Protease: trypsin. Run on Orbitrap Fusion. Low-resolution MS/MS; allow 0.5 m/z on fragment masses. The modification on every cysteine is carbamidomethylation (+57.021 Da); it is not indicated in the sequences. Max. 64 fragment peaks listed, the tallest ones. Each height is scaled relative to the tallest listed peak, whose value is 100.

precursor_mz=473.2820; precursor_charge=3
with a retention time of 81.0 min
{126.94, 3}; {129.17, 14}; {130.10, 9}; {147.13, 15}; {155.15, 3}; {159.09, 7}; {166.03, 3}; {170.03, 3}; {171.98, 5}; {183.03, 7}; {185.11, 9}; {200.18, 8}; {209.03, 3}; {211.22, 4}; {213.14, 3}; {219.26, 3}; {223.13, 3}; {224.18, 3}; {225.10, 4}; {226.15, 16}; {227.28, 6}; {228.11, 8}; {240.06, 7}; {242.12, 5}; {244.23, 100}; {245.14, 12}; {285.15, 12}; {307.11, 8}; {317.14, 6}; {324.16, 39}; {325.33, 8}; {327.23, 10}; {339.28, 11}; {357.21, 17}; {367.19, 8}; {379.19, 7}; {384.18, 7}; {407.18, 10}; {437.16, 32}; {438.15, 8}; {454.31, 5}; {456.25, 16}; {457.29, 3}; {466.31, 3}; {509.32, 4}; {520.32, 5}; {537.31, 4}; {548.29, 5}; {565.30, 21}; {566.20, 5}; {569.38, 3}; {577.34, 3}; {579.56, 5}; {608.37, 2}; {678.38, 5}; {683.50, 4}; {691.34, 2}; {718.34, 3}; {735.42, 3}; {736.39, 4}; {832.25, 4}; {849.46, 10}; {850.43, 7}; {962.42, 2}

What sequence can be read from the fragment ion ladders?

Taking the precursor at m/z 473.2820 with its charge of 3+, we get a neutral mass of 1416.824 Da.

Starting from water plus a proton (19.018), the y series reads from the C-terminus:
y1 147.13: +128.11 = K/Q
y2 244.23: +97.10 = P
y3 357.21: +112.98 = L/I
y4 456.25: +99.04 = V
y5 569.38: +113.13 = L/I
y6 683.50: +114.12 = N
Remaining mass between the last y ion and MH+: 734.33 = residues not identified by this step

Stepping through the b ions from the N-terminus, beginning from a proton (1.007):
b2 324.16: +323.15 = perhaps C(+57.02) + Y, or H + W (order unknown)
b3 437.16: +113.00 = L/I
b4 565.30: +128.14 = K/Q
b5 678.38: +113.08 = L/I
b6 735.42: +57.04 = G
b7 849.46: +114.04 = N

Putting the steps together: {323.15}L(K/Q)LGNLVLP(K/Q). This is not a full sequence. L = Leu or Ile.

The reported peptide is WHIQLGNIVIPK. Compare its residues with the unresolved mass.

Gap 323.15 -> WH (323.138)
Its calculated mass is 1416.824 Da, and the precursor gives 1416.824.

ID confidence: 0.99
Peak assignments: y1 = 147.13, y2 = 244.23, y3 = 357.21, y4 = 456.25, y5 = 569.38, y5(2+) = 285.15, y6 = 683.50, b2 = 324.16, b3 = 437.16, b4 = 565.30, b5 = 678.38, b6 = 735.42, b7 = 849.46, y1-H2O = 129.17, y2-H2O = 226.15, y3-H2O = 339.28, b6-NH3 = 718.34, a4 = 537.31, b3 iso1 = 438.15, y4 iso1 = 457.29, b4 iso1 = 566.20, b7 iso1 = 850.43